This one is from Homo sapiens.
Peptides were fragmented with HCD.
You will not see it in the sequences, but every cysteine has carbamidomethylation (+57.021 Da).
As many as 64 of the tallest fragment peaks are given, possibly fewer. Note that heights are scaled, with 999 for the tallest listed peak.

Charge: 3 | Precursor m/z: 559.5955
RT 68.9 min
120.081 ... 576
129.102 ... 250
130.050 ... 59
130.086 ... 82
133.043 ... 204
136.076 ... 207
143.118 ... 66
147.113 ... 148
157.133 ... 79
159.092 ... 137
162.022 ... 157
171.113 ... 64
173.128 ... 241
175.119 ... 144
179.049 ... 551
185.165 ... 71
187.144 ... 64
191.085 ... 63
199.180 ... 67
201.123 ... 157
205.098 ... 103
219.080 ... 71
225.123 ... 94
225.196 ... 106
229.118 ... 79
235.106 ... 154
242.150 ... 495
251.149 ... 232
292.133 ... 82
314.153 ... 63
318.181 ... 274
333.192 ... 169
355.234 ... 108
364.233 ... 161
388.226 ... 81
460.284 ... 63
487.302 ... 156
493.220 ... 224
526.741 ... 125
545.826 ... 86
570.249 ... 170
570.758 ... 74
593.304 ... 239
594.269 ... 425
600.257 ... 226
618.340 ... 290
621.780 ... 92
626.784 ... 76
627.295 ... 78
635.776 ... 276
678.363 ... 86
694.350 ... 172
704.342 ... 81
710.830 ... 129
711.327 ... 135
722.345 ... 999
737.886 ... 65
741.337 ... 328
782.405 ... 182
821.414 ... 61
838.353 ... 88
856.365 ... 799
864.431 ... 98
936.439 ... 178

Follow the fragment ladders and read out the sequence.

The precursor, m/z 559.5955 with charge state 3+, has neutral mass 1675.765 Da.

In the y series, reading runs from the C-terminus and begins at water plus a proton (19.018):
y1 147.113: +128.095 = K
y2 333.192: +186.079 = W
y3 493.220: +160.028 = C(+57.02)
y4 594.269: +101.049 = T
y5 741.337: +147.068 = F
y6 856.365: +115.028 = D
From the last y ion to the intact peptide (MH+): 820.41 = a stretch that the mass alone does not identify

b ladder, starting at 1.007 for a proton, read from the N-terminus:
b2 251.149: +250.142 = a gap, perhaps H + L/I
b3 364.233: +113.084 = L/I
b? 593.304: +229.071 = a gap, perhaps D + N
b? 722.345: +129.041 = E
b? 821.414: +99.069 = V
b? 936.439: +115.025 = D

Reading, N- to C-terminus: {250.142}L{229.071}EVDFTCWK (unresolved stretches are given as masses). Any L could be I.

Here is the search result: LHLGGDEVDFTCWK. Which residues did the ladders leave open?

LH weighs 250.143, for the gap of 250.142.
GGD weighs 229.070, for the gap of 229.071.
Calculated mass 1675.766 Da; observed 1675.765 Da.

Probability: 99%
Identified fragments:
mz,ion
120.08,imm F
129.10,y1-H2O
130.09,y1-NH3
133.04,imm C(cam)
143.12,internal-LG-CO
147.11,y1
159.09,imm W
171.11,internal-LG
201.12,internal-EV-CO
229.12,internal-EV
251.15,b2
333.19,y2
364.23,b3
493.22,y3
593.30,b6
594.27,y4
600.26,y9^2
694.35,a7
722.35,b7
741.34,y5
821.41,b8
838.35,y6-H2O
856.37,y6
936.44,b9